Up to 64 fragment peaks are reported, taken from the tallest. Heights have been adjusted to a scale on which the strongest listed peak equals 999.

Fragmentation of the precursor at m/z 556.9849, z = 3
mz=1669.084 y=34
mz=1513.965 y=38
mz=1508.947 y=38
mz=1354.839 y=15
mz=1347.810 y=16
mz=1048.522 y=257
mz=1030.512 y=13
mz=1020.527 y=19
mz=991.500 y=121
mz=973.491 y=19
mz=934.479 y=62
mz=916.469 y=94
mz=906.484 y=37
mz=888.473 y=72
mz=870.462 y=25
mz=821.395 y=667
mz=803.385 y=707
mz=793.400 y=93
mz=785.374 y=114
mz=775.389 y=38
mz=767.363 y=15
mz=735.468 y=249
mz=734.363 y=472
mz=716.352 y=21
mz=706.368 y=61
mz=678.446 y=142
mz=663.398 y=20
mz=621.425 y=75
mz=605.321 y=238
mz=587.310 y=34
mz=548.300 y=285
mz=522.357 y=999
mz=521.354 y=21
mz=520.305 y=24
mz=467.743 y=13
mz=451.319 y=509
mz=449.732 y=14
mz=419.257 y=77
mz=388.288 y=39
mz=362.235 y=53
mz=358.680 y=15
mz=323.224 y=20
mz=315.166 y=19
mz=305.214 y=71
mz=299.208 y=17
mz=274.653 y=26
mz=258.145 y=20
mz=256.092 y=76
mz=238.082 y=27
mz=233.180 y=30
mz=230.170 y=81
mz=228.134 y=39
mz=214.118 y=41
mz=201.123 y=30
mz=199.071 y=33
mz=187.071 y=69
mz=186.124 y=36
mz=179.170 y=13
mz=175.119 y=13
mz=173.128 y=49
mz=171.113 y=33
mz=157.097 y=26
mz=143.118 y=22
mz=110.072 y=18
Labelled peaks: 451.319: y1 +K[TMTpro]; 522.357: y2 +A; 621.425: y3 +V; 678.446: y4 +G; 735.468: y5 +G; 362.235: b1 +[TMTpro]-G; 419.257: b2 +G; 548.300: b3 +E; 605.321: b4 +G; 734.363: b5 +E; 821.395: b6 +S; 934.479: b7 +L; 991.500: b8 +G; 1048.522: b9 +G; 587.310: b4-H2O; 716.352: b5-H2O; 803.385: b6-H2O; 916.469: b7-H2O; 973.491: b8-H2O; 1030.512: b9-H2O; 520.305: a3; 706.368: a5; 793.400: a6; 906.484: a7; 1020.527: a9; 143.118: int. LG-CO; 157.097: int. GV; 171.113: int. LG; 173.128: int. SL-CO; 187.071: int. GE; 201.123: int. SL; 214.118: int. GGV; 228.134: int. LGG; 258.145: int. SLG; 315.166: int. SLGG; 305.214: intact tag
Potential peptides: {"[TMTpro]-GGEGESLGGVAK[TMTpro]": "99%"}
Modifications: a TMTpro tag on the N-terminus and a TMTpro tag on K12
Mass error: -0.6 ppm
Matched intensity: 86%
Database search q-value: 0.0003
Protein match: Synaptopodin 2-like protein (SYNPO2L, A0A9F2WL63)
Residues the ladder does not order: none

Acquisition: The sample is from Python bivittatus. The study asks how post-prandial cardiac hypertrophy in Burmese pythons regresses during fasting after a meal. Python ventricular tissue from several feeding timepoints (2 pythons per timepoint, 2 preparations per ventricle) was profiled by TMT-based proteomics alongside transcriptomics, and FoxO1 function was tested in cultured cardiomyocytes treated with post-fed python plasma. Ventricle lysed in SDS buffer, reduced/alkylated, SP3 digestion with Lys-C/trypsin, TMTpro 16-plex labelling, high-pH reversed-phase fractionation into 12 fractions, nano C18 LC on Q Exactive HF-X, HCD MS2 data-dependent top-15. Sample details: material: heart ventricle tissue; mixed: pooled feeding timepoints (TMT multiplex). Protease for the digest: trypsin. Mass spectrometer used: Q Exactive HF-X. The software merged each recognised isotope cluster into one peak at charge 1.